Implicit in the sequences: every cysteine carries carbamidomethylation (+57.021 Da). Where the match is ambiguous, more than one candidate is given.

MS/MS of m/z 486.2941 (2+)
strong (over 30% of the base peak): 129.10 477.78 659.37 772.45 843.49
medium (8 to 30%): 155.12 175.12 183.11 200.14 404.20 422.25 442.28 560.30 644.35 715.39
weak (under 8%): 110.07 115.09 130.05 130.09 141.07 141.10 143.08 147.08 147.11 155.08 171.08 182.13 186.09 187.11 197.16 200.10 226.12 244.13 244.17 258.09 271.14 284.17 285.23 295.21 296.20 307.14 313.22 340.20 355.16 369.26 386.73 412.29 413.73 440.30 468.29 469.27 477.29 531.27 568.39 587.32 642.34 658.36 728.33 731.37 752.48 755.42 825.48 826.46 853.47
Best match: KAIVRPCK
Certainty: 99%
Formula: C42H78N14O10S
Explained intensity: 73%
Bond coverage: 7 of 7
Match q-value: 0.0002
Organism: Phaffia rhodozyma
Order not shown by the fragments: none
Peaks accounted for: 843.49 [y7], 129.10 [y1-H2O], 772.45 [y6], 659.37 [y5], 477.78 [precursor-NH3++], 422.25 [y7++], 183.11 [b2-NH3], 560.30 [y4], 404.20 [y3], 200.14 [b2], 826.46 [y7-NH3], 386.73 [y6++], 182.13 [b2-H2O], 440.30 [AIVR internal], 313.22 [b3], 413.73 [y7-NH3++], 147.11 [y1], 568.39 [b5], 295.21 [b3-H2O], 477.29 [precursor-H2O++], 369.26 [IVR internal], 296.20 [b3-NH3], 755.42 [y6-NH3], 412.29 [b4], 825.48 [b7], 130.09 [y1-NH3], 258.09 [PC internal], 307.14 [y2], 642.34 [y5-NH3], 285.23 [a3]

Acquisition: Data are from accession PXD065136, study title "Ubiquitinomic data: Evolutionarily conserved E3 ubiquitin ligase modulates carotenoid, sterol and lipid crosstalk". Species: Phaffia rhodozyma. The sample: strain: CBS 6938; material: cells; time: 12 h culture; extract: K-ε-GG ubiquitin remnant peptide enrichment. The protein sample was treated with trypsin for digestion. Data were collected with HCD fragmentation on Q Exactive HF-X.